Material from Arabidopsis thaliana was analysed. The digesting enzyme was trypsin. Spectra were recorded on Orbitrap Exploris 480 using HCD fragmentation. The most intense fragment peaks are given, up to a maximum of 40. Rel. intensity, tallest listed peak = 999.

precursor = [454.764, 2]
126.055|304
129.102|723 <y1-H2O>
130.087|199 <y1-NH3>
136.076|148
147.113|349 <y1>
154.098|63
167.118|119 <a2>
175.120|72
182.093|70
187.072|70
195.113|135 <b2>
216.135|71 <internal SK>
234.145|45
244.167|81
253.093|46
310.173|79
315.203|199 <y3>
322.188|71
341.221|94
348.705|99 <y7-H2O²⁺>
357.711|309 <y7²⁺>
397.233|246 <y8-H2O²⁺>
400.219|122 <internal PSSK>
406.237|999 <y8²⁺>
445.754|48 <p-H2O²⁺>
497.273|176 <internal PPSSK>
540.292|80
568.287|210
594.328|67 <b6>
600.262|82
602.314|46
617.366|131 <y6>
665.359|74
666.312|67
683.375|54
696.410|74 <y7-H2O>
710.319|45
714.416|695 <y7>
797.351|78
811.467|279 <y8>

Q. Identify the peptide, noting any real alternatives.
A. PPPSSKPAK (very high)

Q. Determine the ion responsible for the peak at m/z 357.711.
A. The ion y7²⁺ gives the peak at m/z 357.711; it corresponds to the last 7 residues (PSSKPAK), charge 2+.

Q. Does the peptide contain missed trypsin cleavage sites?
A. None present.